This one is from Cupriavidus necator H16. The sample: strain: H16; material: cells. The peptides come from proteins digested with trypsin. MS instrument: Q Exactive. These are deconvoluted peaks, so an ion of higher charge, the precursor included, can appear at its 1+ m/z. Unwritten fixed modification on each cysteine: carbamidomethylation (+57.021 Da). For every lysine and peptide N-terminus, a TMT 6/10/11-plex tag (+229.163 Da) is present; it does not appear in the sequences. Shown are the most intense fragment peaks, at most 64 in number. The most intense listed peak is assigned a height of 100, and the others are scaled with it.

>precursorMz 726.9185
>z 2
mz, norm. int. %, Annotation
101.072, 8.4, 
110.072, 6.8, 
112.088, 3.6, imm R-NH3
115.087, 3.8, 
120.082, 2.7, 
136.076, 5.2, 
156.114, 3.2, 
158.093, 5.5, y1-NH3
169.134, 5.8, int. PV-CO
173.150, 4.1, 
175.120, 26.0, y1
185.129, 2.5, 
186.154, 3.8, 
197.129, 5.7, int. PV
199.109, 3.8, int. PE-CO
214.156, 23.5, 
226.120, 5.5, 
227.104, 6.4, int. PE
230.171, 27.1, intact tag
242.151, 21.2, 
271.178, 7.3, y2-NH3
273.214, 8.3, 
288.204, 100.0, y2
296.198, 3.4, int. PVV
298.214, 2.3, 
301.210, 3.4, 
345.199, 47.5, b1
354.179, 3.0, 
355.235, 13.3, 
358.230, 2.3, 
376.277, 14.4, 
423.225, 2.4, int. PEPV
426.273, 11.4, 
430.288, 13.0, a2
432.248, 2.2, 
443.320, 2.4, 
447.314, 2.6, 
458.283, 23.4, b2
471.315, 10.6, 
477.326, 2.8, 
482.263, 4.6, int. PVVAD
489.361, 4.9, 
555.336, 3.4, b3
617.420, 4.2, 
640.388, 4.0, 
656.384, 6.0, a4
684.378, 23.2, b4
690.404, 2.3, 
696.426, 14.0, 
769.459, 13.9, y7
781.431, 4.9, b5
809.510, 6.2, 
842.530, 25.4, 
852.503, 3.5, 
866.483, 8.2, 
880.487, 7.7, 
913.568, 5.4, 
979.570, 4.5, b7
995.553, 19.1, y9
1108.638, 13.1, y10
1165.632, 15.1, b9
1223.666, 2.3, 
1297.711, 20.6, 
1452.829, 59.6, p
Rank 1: DLPEPVVADLR
Probability: 99%
Mods: only the fixed ones
Molecular formula: C62[13C]4H110N15[15N]O20
Calculated monoisotopic mass: 1451.8187 Da
Share of listed intensity explained: 62%
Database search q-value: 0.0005
Organism: Cupriavidus necator